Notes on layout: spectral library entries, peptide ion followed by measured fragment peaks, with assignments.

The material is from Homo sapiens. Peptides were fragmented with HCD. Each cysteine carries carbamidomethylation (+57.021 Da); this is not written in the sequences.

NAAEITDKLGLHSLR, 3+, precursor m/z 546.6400
101.071(9)
102.055(17) Imm-E
103.040(6)
110.072(38) Imm-H
112.088(5) Imm-R-NH3
113.071(7)
115.087(7)
116.071(5)
120.081(51)
127.087(5)
129.066(8)
129.102(100)
130.087(16)
133.086(6)
136.076(50)
141.066(12)
141.102(5)
143.118(6)
144.081(39)
147.113(18)
155.082(6)
157.084(8)
157.134(5)
158.093(27) a(2)
171.076(5)
171.113(5)
173.093(8)
173.129(11)
175.119(38) y(1)
183.113(7)
183.149(5)
185.165(5)
186.088(15) b(2)
186.123(6)
187.144(7)
197.128(6)
199.071(10)
199.181(9)
201.087(9)
201.123(11)
204.134(5)
210.026(5)
215.139(12)
226.119(12)
229.117(5)
240.134(5)
244.130(6)
272.172(6)
288.203(8) y(2)
375.237(7) y(3)
487.334(8)
501.301(5)
502.239(7)
512.294(9) y(4)
570.331(6) y(10)(2+)
615.323(5)
617.284(6)
650.400(17)
682.398(27) y(6)
749.472(8)
790.376(7)
795.482(16) y(7)
923.575(6) y(8)
1139.658(6) y(10)
Estimated confidence: high